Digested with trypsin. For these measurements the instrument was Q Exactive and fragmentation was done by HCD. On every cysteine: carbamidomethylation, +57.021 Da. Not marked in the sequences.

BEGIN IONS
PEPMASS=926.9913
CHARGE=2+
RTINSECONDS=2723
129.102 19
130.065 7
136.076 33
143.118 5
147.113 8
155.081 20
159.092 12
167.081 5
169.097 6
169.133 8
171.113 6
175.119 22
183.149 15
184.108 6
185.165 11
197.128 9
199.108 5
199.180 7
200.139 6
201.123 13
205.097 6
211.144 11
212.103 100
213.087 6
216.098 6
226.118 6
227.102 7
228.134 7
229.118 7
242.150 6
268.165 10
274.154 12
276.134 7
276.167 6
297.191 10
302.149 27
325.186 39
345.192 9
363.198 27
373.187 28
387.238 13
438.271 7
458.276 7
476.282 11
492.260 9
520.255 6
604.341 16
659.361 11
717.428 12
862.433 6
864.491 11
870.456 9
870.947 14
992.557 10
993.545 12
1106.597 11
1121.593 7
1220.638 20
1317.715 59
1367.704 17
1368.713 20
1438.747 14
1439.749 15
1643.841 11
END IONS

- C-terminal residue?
  Arginine, written R.

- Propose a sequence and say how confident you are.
  LPGFAFNNQFIQISTR
Est. probability: 99%
Other candidates: none

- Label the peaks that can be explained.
  373.187 is PGFA internal, 302.149 is PGF internal, 363.198 is y3, 175.119 is y1, 1220.638 is y10, 1368.713 is y11 M+1, 1367.704 is y11, 604.341 is y5, 1439.749 is y12 M+1, 183.149 is a2, 1438.747 is y12, 717.428 is y6, 1106.597 is y9, 864.491 is y7, 211.144 is b2, 476.282 is y4, 268.165 is b3, 992.557 is y8, 870.456 is y15++, 345.192 is y3-H2O, 458.276 is y4-H2O, 276.134 is GFA internal, 520.255 is PGFAF internal, 276.167 is y2

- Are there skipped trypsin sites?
  No missed sites.

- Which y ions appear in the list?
  y1, y2, y3, y4, y5, y6, y7, y8, y9, y10, y11, y12 and y15.